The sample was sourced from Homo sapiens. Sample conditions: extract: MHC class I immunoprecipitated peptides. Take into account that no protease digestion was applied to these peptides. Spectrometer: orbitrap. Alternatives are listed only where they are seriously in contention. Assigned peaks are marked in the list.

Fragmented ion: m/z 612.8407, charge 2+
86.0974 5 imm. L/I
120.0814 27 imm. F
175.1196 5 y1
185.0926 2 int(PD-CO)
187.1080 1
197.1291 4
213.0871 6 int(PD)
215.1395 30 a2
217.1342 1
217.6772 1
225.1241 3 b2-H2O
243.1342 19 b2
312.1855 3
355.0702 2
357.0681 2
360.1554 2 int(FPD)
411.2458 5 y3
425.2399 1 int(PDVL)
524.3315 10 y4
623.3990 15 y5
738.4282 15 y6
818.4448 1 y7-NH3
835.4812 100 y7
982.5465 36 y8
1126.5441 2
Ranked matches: {"EIFPDVLVHR": "very strong"}
Modified residues: none
Chemical formula: C57H89N15O15
Theoretical neutral mass: 1223.6663 Da
Error: +0.5 ppm
Protein match: E3 ubiquitin-protein ligase HERC2 (HERC2, O95714)
Protein's organism: Homo sapiens
Order not fixed by the main ion series: E1-I2, V8-H9